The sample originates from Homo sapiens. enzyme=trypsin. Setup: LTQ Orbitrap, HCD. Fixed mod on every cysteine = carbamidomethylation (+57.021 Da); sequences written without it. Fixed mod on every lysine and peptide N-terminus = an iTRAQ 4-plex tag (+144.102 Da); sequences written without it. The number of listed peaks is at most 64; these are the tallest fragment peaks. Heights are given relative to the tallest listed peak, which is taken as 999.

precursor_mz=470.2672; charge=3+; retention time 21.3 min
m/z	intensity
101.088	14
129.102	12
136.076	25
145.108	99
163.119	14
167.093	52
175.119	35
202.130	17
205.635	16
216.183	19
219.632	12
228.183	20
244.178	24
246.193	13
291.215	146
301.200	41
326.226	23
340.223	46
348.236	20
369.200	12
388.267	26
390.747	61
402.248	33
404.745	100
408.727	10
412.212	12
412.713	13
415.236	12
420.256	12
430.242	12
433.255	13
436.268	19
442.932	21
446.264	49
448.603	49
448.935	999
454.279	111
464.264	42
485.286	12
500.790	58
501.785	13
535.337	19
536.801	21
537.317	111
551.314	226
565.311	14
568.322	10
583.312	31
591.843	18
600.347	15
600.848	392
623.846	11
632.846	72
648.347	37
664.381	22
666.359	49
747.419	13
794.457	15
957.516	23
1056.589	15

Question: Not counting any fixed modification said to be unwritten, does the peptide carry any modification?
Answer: Yes. Mods: oxidation on M5.

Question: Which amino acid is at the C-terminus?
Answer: Lysine [K].

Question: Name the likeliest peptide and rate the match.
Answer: VYKEM[Oxidation]YK
Confidence in the match: 99%
Runners-up: none close

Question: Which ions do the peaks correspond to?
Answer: 136.076 imm Y; 145.108 tag ion; 216.183 a_1; 244.178 b_1; 291.215 y_1; 340.223 b_3^2; 404.745 b_4^2; 436.268 y_2-H2O; 448.935 prec-CH4SO^3; 454.279 y_2; 464.264 prec-H2O^3; 501.785 y_5^2; 537.317 y_3-CH4SO; 551.314 y_6-CH4SO^2; 583.312 y_6^2; 666.359 y_4-CH4SO

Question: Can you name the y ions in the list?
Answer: y1, y2, y5 and y6.

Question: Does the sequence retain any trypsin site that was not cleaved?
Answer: Number missed: 1, directly after K3.